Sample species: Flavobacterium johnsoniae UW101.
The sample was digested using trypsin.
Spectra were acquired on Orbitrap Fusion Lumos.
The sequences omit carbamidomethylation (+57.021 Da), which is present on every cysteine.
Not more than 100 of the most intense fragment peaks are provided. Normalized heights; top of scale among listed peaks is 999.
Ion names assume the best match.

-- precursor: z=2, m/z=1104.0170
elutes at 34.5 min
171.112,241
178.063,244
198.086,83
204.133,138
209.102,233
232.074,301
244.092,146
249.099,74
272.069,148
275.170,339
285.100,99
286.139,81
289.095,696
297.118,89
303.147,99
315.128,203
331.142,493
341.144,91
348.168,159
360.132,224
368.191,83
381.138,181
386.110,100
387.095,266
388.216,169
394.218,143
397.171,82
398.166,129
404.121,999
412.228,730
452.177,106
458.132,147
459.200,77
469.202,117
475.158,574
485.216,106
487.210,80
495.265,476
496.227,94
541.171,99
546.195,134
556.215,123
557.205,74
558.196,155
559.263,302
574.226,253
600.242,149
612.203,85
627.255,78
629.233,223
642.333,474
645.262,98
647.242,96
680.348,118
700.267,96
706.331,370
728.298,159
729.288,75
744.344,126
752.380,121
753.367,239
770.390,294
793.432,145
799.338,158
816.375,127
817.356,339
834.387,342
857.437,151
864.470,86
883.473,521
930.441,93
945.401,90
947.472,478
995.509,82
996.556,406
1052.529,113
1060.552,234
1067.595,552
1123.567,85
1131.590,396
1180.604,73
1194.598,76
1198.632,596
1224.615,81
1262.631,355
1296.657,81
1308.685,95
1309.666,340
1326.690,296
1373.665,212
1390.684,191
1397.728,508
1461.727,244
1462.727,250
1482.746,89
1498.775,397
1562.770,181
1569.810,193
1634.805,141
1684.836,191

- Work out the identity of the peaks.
  y_2 (204.13), y_3 (275.17), y_4 (412.23), y_5 (559.26), y_6 (706.33), y_7 (834.39), y_8 (947.47), y_9 (1060.55), y_10 (1131.59), y_11 (1262.63), y_12 (1390.68), y_13 (1461.73), y_14 (1562.77), b_2 (171.11), b_3 (331.14), b_4 (459.20), b_5 (574.23), b_6 (645.26), b_9 (945.40), y_4-H2O (394.22), y_5-CH4SO (495.27), y_6-CH4SO (642.33), y_7-CH4SO (770.39), y_8-CH4SO (883.47), y_8-NH3 (930.44), y_9-CH4SO (996.56), y_10-CH4SO (1067.60), y_11-CH4SO (1198.63), y_12-CH4SO (1326.69), y_13-CH4SO (1397.73), y_14-CH4SO (1498.78), y_15-CH4SO (1569.81), y_16-CH4SO (1684.84), b_5-H2O (556.22), b_5-NH3 (557.21), b_6-H2O (627.26), b_7-H2O (728.30), b_7-NH3 (729.29), b_8-H2O (799.34), a_3 (303.15), QDA internal (315.13), ACQ internal (360.13), CQD internal (404.12), ACQD internal (475.16), y_13 iso1 (1462.73)

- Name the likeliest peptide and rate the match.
  VACQDATAQMALLQFM(+15.99)HAGK [0.99]